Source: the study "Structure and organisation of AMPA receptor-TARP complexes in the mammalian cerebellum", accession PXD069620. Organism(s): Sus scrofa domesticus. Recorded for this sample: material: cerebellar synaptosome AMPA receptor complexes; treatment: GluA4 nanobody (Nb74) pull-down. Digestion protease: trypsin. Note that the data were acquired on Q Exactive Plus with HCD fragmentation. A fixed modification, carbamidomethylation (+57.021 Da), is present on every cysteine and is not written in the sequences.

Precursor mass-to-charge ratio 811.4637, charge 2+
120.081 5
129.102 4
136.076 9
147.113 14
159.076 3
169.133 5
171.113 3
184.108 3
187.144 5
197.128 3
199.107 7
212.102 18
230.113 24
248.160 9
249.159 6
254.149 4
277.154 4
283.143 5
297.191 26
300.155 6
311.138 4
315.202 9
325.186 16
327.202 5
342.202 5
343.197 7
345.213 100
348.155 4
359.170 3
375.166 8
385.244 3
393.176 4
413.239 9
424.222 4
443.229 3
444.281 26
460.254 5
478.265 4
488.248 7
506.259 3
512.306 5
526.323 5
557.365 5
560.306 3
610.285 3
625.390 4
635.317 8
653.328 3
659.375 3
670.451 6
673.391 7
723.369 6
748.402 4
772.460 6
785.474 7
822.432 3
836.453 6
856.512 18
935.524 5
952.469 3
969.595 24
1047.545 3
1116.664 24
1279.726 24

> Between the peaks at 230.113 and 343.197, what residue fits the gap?
The match is leucine or isoleucine (L/I): gap 113.084, residue mass 113.084.

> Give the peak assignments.
120.081: Imm-F; 129.102: y1-H2O; 136.076: Imm-Y; 147.113: y1; 159.076: internal GT; 169.133: internal VP-CO; 171.113: internal PT-CO; 197.128: internal VP; 199.107: internal PT; 212.102: b3-H2O; 230.113: b3; 248.160: y2; 249.159: internal IY-CO; 277.154: internal IY; 283.143: internal YF-CO; 300.155: internal LAD; 311.138: internal YF; 315.202: a4; 325.186: b4-H2O; 327.202: y3-H2O; 342.202: internal DLL; 343.197: b4; 345.213: y3; 413.239: internal LADL; 424.222: internal IYF; 444.281: y4; 478.265: a5; 488.248: b5-H2O; 506.259: b5; 557.365: y5; 635.317: b6-H2O; 653.328: b6; 670.451: y6; 748.402: b7-H2O; 785.474: y7; 856.512: y8; 952.469: b9; 969.595: y9; 1047.545: b10-H2O; 1116.664: y10; 1279.726: y11

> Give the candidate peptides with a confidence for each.
AGTIYFLADLLVPTK [99%]

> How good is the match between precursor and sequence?
theoretical_mz=811.4636; error=+0.1 ppm.

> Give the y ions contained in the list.
y1, y2, y3, y4, y5, y6, y7, y8, y9, y10 and y11.